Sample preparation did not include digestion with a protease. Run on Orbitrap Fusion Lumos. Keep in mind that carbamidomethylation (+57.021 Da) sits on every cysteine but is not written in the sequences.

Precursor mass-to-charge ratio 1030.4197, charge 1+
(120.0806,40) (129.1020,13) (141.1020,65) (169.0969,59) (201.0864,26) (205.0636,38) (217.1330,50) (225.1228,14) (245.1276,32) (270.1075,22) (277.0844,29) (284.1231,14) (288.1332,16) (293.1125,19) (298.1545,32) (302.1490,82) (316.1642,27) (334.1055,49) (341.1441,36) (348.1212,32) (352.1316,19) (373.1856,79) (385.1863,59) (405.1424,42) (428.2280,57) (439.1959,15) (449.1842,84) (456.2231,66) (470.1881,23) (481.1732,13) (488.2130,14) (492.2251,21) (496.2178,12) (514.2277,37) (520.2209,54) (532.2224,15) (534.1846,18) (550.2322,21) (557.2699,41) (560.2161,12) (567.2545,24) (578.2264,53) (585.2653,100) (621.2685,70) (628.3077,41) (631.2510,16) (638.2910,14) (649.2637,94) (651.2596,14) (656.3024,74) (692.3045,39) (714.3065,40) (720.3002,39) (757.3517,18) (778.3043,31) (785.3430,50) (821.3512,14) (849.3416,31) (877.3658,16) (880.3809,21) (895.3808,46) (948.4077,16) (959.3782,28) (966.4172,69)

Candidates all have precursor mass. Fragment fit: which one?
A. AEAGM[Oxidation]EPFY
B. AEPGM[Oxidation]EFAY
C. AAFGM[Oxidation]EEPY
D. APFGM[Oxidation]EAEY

Answer: D, APFGM[Oxidation]EAEY.

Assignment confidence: almost certain
Interpreted peaks:
120.0806  immonium F
141.1020  a2
169.0969  b2
293.1125  y2-H2O
302.1490  internal PFG
316.1642  b3
334.1055  internal GM[Oxidation]E
348.1212  internal M[Oxidation]EA
352.1316  internal FGM[Oxidation]
373.1856  b4
405.1424  internal GM[Oxidation]EA
449.1842  internal PFGM[Oxidation]
456.2231  b5-CH4SO
481.1732  internal FGM[Oxidation]E
492.2251  a5
520.2209  b5
578.2264  internal PFGM[Oxidation]E
585.2653  b6-CH4SO
621.2685  a6
631.2510  b6-H2O
649.2637  b6
651.2596  y6-CH4SO
656.3024  b7-CH4SO
692.3045  a7
720.3002  b7
785.3430  b8-CH4SO
821.3512  a8
849.3416  b8
895.3808  y8-CH4SO
959.3782  y8
966.4172  p-CH4SO